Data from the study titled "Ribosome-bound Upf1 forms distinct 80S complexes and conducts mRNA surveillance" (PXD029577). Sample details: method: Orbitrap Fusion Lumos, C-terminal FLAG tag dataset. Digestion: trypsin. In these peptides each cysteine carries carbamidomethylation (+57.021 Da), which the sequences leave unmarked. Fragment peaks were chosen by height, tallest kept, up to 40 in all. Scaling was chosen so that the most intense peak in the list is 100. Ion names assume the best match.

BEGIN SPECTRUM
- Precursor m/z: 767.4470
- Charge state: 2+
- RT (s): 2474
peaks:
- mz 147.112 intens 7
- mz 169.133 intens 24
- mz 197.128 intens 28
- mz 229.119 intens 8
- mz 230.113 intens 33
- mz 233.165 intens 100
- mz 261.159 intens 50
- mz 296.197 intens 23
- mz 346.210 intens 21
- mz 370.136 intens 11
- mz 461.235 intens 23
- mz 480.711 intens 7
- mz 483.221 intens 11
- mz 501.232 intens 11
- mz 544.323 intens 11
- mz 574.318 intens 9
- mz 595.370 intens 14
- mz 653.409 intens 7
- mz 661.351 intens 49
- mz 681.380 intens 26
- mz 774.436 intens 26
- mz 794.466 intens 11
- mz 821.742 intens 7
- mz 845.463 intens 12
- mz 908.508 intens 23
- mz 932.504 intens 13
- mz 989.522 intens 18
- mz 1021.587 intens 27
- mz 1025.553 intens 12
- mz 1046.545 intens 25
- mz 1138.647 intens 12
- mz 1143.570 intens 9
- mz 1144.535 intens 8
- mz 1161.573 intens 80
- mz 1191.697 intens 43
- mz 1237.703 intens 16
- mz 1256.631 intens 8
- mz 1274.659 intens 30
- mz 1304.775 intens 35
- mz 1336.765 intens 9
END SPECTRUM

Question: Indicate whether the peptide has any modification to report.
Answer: No reportable modification.

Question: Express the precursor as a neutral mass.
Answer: The neutral mass is 1532.879 Da, from (m/z − 1.00728) × 2.

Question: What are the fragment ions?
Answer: 544.323 (y4) | 681.380 (y5) | 794.466 (y6) | 908.508 (y7) | 1021.587 (y8) | 1191.697 (y10) | 1304.775 (y11) | 230.113 (b2)

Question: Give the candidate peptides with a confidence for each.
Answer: TQLGLLNLHLQQR, probability 99%

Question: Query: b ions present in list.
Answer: b2.

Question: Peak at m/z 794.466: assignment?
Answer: m/z 794.466 is due to y6, that is, the last 6 residues (LHLQQR), charge 1+.